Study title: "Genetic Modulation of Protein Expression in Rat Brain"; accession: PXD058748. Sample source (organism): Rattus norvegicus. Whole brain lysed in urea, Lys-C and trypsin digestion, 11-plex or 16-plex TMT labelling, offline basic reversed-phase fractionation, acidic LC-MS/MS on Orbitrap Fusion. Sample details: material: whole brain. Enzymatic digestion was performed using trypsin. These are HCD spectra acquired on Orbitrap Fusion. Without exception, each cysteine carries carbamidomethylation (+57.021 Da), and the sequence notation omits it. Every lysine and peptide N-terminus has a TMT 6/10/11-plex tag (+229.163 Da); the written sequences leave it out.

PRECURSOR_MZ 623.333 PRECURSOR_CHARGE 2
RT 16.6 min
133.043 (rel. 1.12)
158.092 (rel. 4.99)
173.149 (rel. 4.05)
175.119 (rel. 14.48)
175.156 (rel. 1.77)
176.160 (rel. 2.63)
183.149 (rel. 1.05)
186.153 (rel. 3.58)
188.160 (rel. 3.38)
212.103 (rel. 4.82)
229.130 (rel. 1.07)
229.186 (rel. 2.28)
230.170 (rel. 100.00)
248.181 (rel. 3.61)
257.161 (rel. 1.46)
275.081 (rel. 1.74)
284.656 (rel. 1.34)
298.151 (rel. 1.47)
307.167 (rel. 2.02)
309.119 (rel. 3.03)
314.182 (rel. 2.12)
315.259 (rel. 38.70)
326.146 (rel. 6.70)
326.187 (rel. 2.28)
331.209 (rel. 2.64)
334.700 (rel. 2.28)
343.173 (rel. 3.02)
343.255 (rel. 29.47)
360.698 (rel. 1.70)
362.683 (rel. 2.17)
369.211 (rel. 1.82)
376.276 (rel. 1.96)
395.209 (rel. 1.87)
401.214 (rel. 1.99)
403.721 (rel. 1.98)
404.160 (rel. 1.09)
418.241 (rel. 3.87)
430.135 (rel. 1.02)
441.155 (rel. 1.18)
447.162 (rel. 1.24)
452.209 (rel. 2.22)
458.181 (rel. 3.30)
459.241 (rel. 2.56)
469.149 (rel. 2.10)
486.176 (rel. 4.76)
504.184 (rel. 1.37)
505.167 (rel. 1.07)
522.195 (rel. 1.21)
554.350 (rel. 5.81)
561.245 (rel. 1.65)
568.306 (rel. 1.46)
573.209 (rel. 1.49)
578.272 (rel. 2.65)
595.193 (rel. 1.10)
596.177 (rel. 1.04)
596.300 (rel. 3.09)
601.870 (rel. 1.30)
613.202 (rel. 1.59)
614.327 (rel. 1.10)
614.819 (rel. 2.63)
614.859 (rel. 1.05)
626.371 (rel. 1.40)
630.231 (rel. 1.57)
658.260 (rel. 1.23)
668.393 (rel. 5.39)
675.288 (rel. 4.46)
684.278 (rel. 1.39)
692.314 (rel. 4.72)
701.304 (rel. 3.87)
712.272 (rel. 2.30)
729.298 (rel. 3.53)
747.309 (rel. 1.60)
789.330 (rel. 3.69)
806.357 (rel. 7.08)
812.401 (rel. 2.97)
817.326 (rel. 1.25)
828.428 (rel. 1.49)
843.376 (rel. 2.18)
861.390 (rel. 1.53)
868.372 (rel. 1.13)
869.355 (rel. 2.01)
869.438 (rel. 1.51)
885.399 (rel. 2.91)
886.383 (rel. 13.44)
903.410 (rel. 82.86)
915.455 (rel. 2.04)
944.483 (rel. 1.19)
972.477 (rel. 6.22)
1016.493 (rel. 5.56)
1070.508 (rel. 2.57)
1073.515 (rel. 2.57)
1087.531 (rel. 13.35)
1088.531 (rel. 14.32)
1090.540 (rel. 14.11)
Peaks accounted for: 175.119 -> y1, 331.209 -> y3, 418.241 -> y4, 578.272 -> y5, 692.314 -> y6, 806.357 -> y7, 903.410 -> y8, 452.209 -> y8++, 343.255 -> b1, 554.350 -> b3, 668.393 -> b4, 828.428 -> b5, 915.455 -> b6, 972.477 -> b7, 158.092 -> y1-NH3, 257.161 -> y2-NH3, 314.182 -> y3-NH3, 401.214 -> y4-NH3, 561.245 -> y5-NH3, 675.288 -> y6-NH3, 789.330 -> y7-NH3, 885.399 -> y8-H2O, 886.383 -> y8-NH3, 315.259 -> a1, 944.483 -> a7, 614.327 -> precursor-H2O++, 614.819 -> precursor-NH3++, 212.103 -> internal-PN, 275.081 -> internal-NC, 326.146 -> internal-PNN, 404.160 -> internal-CSGV, 486.176 -> internal-PNNC, 573.209 -> internal-PNNCS, 630.231 -> internal-PNNCSG, 133.043 -> immonium C(cam), 230.170 -> tag ion
Sequence: IPNNCSGVR
Match confidence: firm, 99%
Other candidates: none in contention
Molecular formula: C48[13C]4H89N16[15N]O16S; Calculated monoisotopic mass: 1244.6498 Da; Matched intensity: 71%; Backbone bonds with an ion: 8 of 8; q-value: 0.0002; Order not fixed by the main ion series: none